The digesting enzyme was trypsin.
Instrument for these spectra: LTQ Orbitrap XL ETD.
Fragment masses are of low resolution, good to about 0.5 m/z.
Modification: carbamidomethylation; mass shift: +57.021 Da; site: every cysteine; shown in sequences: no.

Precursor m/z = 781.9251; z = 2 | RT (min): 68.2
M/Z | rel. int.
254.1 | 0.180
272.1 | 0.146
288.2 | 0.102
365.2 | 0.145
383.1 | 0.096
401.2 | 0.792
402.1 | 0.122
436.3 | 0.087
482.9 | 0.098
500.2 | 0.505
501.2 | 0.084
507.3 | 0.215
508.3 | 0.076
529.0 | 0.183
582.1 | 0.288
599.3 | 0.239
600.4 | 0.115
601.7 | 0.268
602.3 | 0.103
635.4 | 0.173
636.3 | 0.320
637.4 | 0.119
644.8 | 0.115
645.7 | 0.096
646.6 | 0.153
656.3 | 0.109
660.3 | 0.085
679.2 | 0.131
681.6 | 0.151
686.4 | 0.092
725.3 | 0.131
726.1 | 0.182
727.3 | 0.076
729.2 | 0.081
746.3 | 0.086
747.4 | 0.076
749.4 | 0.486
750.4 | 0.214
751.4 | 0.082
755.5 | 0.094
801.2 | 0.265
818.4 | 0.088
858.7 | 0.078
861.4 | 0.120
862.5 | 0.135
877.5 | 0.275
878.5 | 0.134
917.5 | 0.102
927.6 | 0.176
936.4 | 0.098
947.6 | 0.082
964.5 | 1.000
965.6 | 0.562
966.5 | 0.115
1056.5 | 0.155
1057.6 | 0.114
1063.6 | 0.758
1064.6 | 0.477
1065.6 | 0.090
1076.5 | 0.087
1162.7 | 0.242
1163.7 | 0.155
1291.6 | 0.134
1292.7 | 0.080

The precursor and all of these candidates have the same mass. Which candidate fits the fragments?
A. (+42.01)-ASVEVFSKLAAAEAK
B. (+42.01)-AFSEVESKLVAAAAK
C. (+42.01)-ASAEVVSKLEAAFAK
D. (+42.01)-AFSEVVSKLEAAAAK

C
Per candidate, the matched b and y ions number 4 for A, 4 for B, 23 for C and 5 for D.

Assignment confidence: secure, 99%
Peak assignments:
ion	m/z
b3-H2O	254.1
b3	272.1
y3	365.2
b4-H2O	383.1
b4	401.2
b4 13C	402.1
y4	436.3
y9 2+	482.9
b5	500.2
b5 13C	501.2
y5	507.3
y5 13C	508.3
y11 2+	582.1
b6	599.3
b6 13C	600.4
y6	636.3
y6 13C	637.4
y12 2+	646.6
b7	686.4
y7	749.4
y7 13C	750.4
y8	877.5
y8 13C	878.5
b9	927.6
y9	964.5
y9 13C	965.6
b10	1056.5
b10 13C	1057.6
y10	1063.6
y10 13C	1064.6
y11	1162.7
y11 13C	1163.7
y12	1291.6
y12 13C	1292.7